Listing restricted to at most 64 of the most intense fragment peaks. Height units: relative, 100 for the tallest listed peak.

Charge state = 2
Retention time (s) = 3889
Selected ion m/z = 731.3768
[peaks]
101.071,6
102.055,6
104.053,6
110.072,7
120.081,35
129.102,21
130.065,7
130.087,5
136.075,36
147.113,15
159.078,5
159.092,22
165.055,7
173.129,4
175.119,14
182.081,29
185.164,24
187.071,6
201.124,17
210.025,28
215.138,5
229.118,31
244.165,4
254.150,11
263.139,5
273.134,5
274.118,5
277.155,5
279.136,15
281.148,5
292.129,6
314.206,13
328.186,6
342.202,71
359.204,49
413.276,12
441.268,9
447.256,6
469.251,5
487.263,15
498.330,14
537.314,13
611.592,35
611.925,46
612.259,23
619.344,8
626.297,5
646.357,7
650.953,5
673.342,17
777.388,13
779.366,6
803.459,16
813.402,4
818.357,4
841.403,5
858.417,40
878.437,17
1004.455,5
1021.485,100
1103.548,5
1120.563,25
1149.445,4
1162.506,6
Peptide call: LDLVYQGWQPSR (prob. 0.99)
Modifications: none
Theoretical neutral mass: 1460.7412 Da
Mass error: -1.5 ppm
Matched intensity: 51%
Backbone bonds with an ion: 8 of 11
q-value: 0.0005
Source protein: Pappalysin-1 (PAPPA, Q13219)
Species: Homo sapiens
Measured neutral mass: 1460.739 Da
Assignments: 101.071 [imm Q], 136.075 [imm Y], 159.092 [imm W], 175.119 [y1], 201.124 [a2], 229.118 [b2], 263.139 [VY internal], 292.129 [YQ internal], 314.206 [a3], 328.186 [DLV internal], 342.202 [b3], 359.204 [y3], 413.276 [a4], 441.268 [b4], 469.251 [y4-H2O], 487.263 [y4], 673.342 [y5], 841.403 [y7-NH3], 858.417 [y7], 1004.455 [y8-NH3], 1021.485 [y8], 1103.548 [b9], 1120.563 [y9]

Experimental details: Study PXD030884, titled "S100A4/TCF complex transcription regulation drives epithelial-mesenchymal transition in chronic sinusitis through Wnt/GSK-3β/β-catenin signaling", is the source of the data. The sample material stems from Homo sapiens. Label-free proteomic comparison of nasal mucosal tissue from patients with chronic rhinosinusitis and matched non-CRS control subjects, to find differentially expressed proteins linked to epithelial-mesenchymal transition. Only one CRS patient run is present in this deposit. Recorded for this sample: material: nasal mucosa tissue; clinical group: chronic rhinosinusitis. Proteins were proteolysed with trypsin. Instrument: Q Exactive HF, HCD.